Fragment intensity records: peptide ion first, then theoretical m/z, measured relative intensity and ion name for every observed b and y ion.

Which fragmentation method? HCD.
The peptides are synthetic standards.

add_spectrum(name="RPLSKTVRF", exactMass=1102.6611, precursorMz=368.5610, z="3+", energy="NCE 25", mzs=[166.086, 254.161, 261.655, 291.690, 322.187, 325.703, 342.214, 367.245, 369.219, 421.256, 425.761, 454.277, 469.798, 474.287, 522.303, 582.372, 650.398, 737.430, 850.515, 947.567], intensities=[0.308, 0.165, 0.096, 0.023, 0.091, 0.062, 0.099, 0.317, 0.458, 0.375, 0.016, 0.414, 0.017, 0.046, 1.000, 0.267, 0.107, 0.054, 0.009, 0.010], ann=["y1", "b2", "y4++", "b5++", "y2", "y5++", "b6++", "b3", "y6++", "y3", "y7++", "b4", "b8++", "y8++", "y4", "b5", "y5", "y6", "y7", "y8"])

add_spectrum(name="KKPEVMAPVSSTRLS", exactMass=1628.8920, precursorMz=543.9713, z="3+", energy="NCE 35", mzs=[106.050, 129.102, 219.134, 242.150, 257.197, 325.677, 357.204, 375.235, 392.723, 423.738, 441.249, 476.283, 483.293, 563.315, 582.361, 628.339, 650.347, 713.401, 749.415, 784.439, 846.468, 917.505, 1048.546], intensities=[0.025, 0.145, 0.008, 0.007, 0.077, 0.012, 0.019, 0.014, 0.046, 0.301, 0.088, 0.078, 0.020, 0.188, 0.055, 0.027, 1.000, 0.067, 0.346, 0.264, 0.506, 0.066, 0.012], ann=["y1", "b2++", "y2", "b4++", "b2", "y6++", "b6++", "y3", "b7++", "y8++", "b8++", "y4", "b4", "y5", "b5", "b12++", "y6", "b6", "y7", "b7", "y8", "y9", "y10"])

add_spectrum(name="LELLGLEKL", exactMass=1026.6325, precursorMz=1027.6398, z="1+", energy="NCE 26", mzs=[243.134, 260.197, 356.218, 389.239, 502.324, 526.324, 559.345, 639.408, 672.429, 768.450, 785.513, 896.545, 914.556], intensities=[0.176, 0.200, 0.381, 0.375, 0.311, 1.000, 0.929, 0.948, 0.464, 0.947, 0.938, 0.688, 0.265], ann=["b2", "y2", "b3", "y3", "y4", "b5", "y5", "b6", "y6", "b7", "y7", "b8", "y8"])

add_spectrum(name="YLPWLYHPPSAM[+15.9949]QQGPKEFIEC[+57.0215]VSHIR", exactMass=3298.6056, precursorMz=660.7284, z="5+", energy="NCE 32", mzs=[175.119, 213.135, 256.651, 277.155, 288.203, 306.185, 386.200, 425.262, 450.721, 507.263, 512.294, 560.287, 567.291, 580.798, 611.362, 645.319, 663.338, 671.001, 673.371, 709.366, 744.030, 771.393, 776.381, 786.404, 822.067, 850.433, 900.436, 914.116, 914.462, 976.142, 1005.998, 1013.520, 1115.541, 1160.588, 1164.067, 1289.631], intensities=[0.329, 0.087, 0.202, 0.499, 0.141, 0.094, 0.217, 0.276, 0.098, 0.032, 1.000, 0.183, 0.052, 0.050, 0.373, 0.064, 0.049, 0.134, 0.083, 0.083, 0.181, 0.439, 0.719, 0.206, 0.077, 0.078, 0.346, 0.122, 0.203, 0.099, 0.084, 0.106, 0.086, 0.102, 0.179, 0.052], ann=["y1", "y3++", "y4++", "b2", "y2", "y5++", "y6++", "y3", "y7++", "y8++", "y4", "b4", "y14+++", "y9++", "y5", "y10++", "b11++", "b17+++", "b5", "y11++", "y19+++", "y6", "y20+++", "y13++", "y21+++", "y14++", "y7", "y23+++", "y15++", "y24+++", "b17++", "y8", "y19++", "y9", "y20++", "y10"])

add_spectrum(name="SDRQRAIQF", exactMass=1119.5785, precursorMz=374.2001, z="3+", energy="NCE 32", mzs=[166.086, 322.167, 357.686, 414.228, 478.257, 478.266, 827.448], intensities=[0.737, 1.000, 0.842, 0.372, 0.227, 0.227, 0.041], ann=["y1", "b5++", "b6++", "b7++", "b8++", "y4", "b7"])

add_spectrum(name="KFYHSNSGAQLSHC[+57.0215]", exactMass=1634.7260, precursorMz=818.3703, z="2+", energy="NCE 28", mzs=[179.048, 276.171, 316.107, 403.139, 439.234, 496.733, 516.224, 560.762, 576.293, 599.257, 617.304, 644.282, 660.820, 663.325, 680.789, 729.350, 754.323, 772.341, 777.368, 859.373, 864.400, 921.421, 973.416, 992.458, 1060.448, 1120.517, 1197.507, 1233.601, 1320.633, 1360.570, 1507.638], intensities=[0.157, 0.093, 1.000, 0.653, 0.220, 0.033, 0.250, 0.108, 0.493, 0.286, 0.085, 0.118, 0.080, 0.150, 0.541, 0.477, 0.374, 0.146, 0.088, 0.179, 0.099, 0.046, 0.252, 0.128, 0.665, 0.233, 0.410, 0.347, 0.375, 0.153, 0.038], ann=["y1", "b2", "y2", "y3", "b3", "b9++", "y4", "b10++", "b4", "y11++", "b11++", "y5", "b12++", "b5", "y12++", "b13++", "y13++", "y7", "b6", "y8", "b7", "b8", "y9", "b9", "y10", "b10", "y11", "b11", "b12", "y12", "y13"])

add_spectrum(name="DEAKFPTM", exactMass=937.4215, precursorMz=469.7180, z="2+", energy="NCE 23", mzs=[150.058, 245.077, 251.106, 316.114, 344.669, 347.683, 348.159, 395.193, 412.205, 444.209, 495.227, 591.277, 623.322, 688.330, 694.359, 789.378, 823.402], intensities=[0.466, 0.700, 0.094, 0.079, 0.059, 0.004, 0.175, 0.095, 0.009, 0.060, 0.138, 0.157, 0.196, 0.074, 1.000, 0.401, 0.006], ann=["y1", "b2", "y2", "b3", "b6++", "y6++", "y3", "b7++", "y7++", "b4", "y4", "b5", "y5", "b6", "y6", "b7", "y7"])

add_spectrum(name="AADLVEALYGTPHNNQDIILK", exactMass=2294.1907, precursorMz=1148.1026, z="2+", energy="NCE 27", mzs=[147.113, 258.108, 260.197, 371.193, 373.281, 470.261, 486.365, 599.304, 601.392, 670.341, 729.451, 756.894, 783.425, 813.436, 843.493, 848.954, 905.424, 913.476, 946.488, 957.536, 961.966, 963.010, 1003.509, 1018.508, 1019.552, 1077.066, 1104.557, 1191.648, 1292.696, 1338.669, 1349.717, 1452.712, 1512.781, 1566.755, 1625.865, 1694.813, 1696.902, 1809.840, 1825.944, 1922.924], intensities=[0.080, 0.147, 0.232, 0.251, 0.205, 0.252, 0.166, 0.236, 0.050, 0.499, 0.041, 0.041, 0.485, 0.045, 0.056, 0.118, 0.050, 0.165, 0.261, 0.108, 0.040, 0.094, 0.112, 0.045, 0.083, 0.059, 0.162, 1.000, 0.215, 0.037, 0.747, 0.034, 0.616, 0.024, 0.181, 0.027, 0.112, 0.069, 0.109, 0.062], ann=["y1", "b3", "y2", "b4", "y3", "b5", "y4", "b6", "y5", "b7", "y6", "y13++", "b8", "y14++", "y7", "y15++", "b17++", "y16++", "b9", "y8", "b18++", "y17++", "b10", "b19++", "y18++", "y19++", "b11", "y10", "y11", "b13", "y12", "b14", "y13", "b15", "y14", "b16", "y15", "b17", "y16", "b18"])

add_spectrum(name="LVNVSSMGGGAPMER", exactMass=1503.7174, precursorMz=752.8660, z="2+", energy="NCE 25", mzs=[175.119, 213.160, 327.203, 426.271, 513.303, 532.255, 603.292, 646.790, 660.313, 696.324, 717.335, 731.376, 774.356, 905.397, 973.477, 992.429, 1079.461, 1178.529, 1292.572], intensities=[0.093, 0.193, 0.503, 0.227, 0.110, 0.355, 0.063, 0.129, 0.086, 0.060, 0.216, 0.047, 0.750, 0.267, 0.047, 0.535, 1.000, 0.167, 0.225], ann=["y1", "b2", "b3", "b4", "b5", "y4", "y5", "y13++", "y6", "y14++", "y7", "b7", "y8", "y9", "b11", "y10", "y11", "y12", "y13"])

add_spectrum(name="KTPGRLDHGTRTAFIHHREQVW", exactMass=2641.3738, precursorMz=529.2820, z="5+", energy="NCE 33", mzs=[205.097, 230.150, 304.166, 327.203, 327.208, 384.722, 427.717, 432.224, 496.246, 513.611, 610.336, 625.656, 626.323, 694.712, 717.368, 737.726, 768.436, 769.913, 780.412, 826.455, 854.427, 991.486], intensities=[1.000, 0.134, 0.131, 0.010, 0.010, 0.056, 0.343, 0.014, 0.194, 0.033, 0.061, 0.577, 0.315, 0.119, 0.150, 0.328, 0.070, 0.058, 0.198, 0.081, 0.213, 0.039], ann=["y1", "b2", "y2", "b3", "b6++", "b7++", "y6++", "y3", "y7++", "b14+++", "b11++", "y15+++", "y9++", "b18+++", "y5", "b19+++", "b7", "b14++", "b20+++", "b15++", "y6", "y7"])

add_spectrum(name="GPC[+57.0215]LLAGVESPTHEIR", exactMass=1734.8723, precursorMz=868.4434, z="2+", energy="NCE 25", mzs=[155.081, 175.119, 288.203, 315.112, 417.246, 428.196, 541.280, 554.305, 562.788, 598.307, 612.317, 654.849, 669.339, 711.391, 752.405, 768.407, 791.406, 839.437, 897.450, 968.480, 984.482, 1067.548, 1124.569, 1182.582, 1195.607, 1308.691, 1319.641, 1421.775, 1448.684, 1561.768], intensities=[0.015, 0.074, 0.120, 0.238, 0.056, 0.254, 0.322, 0.040, 0.013, 0.018, 0.385, 0.032, 0.129, 0.018, 0.229, 0.228, 0.063, 0.386, 0.127, 0.590, 0.095, 0.202, 1.000, 0.017, 0.880, 0.369, 0.039, 0.098, 0.078, 0.067], ann=["b2", "y1", "y2", "b3", "y3", "b4", "b5", "y4", "y10++", "y11++", "b6", "y12++", "b7", "y13++", "y6", "b8", "y14++", "y7", "b9", "y8", "b10", "y9", "y10", "b12", "y11", "y12", "b13", "y13", "b14", "b15"])

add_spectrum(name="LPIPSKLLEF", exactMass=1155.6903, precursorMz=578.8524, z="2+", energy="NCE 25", mzs=[166.086, 211.144, 295.129, 324.228, 408.213, 417.242, 421.281, 431.792, 473.784, 496.313, 508.313, 522.310, 636.408, 649.392, 736.424, 749.492, 833.477, 862.576, 946.561, 991.619, 1043.614], intensities=[0.068, 0.432, 0.030, 0.282, 0.006, 0.081, 0.009, 0.006, 0.093, 0.113, 0.005, 0.222, 0.010, 0.009, 0.026, 0.023, 1.000, 0.077, 0.159, 0.077, 0.041], ann=["y1", "b2", "y2", "b3", "y3", "y7++", "b4", "b8++", "y8++", "b9++", "b5", "y9++", "b6", "y5", "y6", "b7", "y7", "b8", "y8", "b9", "y9"])